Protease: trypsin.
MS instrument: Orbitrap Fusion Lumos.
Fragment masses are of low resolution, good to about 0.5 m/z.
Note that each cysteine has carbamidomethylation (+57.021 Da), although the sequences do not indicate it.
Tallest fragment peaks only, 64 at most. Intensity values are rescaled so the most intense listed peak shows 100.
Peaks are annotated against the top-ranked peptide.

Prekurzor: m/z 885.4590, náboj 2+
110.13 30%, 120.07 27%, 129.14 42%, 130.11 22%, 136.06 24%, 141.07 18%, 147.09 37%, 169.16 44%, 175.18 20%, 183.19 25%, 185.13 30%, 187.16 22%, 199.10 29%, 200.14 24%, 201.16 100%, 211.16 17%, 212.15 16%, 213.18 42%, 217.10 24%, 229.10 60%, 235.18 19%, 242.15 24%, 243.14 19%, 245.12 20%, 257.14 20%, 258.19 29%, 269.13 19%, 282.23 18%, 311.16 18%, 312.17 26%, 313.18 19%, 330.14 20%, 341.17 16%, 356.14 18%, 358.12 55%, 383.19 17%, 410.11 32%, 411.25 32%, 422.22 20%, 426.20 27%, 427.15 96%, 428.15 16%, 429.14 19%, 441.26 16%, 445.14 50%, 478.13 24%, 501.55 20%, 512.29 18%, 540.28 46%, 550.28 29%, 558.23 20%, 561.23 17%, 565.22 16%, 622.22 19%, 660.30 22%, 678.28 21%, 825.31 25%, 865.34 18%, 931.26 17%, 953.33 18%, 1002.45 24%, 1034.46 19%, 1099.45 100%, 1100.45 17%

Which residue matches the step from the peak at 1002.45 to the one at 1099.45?
Here the gap is 97.00, a match for proline (P) with its residue mass of 97.05.

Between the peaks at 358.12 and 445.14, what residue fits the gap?
The residue mass of serine (S) is 87.03, which matches the gap of 87.02.

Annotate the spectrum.
147.09 y1
422.22 y3
622.22 y5
865.34 y7
1002.45 y8
1099.45 y9
550.28 y9 2+
229.10 b2
358.12 b3
445.14 b4
558.23 b5
129.14 y1-H2O
257.14 y2-H2O
211.16 b2-H2O
427.15 b4-H2O
540.28 b5-H2O
201.16 a2
330.14 a3
110.13 imm. H
120.07 imm. F
428.15 b4-H2O M+1
1100.45 y9 M+1

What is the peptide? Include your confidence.
- DIESLLPHNESLFQK | 0.99

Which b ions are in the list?
b2, b3, b4 and b5.

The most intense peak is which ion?
m/z 1099.45 is assigned as y9, that is, the last 9 residues (PHNESLFQK), charge 1+.

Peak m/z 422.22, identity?
Identity of m/z 422.22: y3 - the last 3 residues (FQK), charge 1+.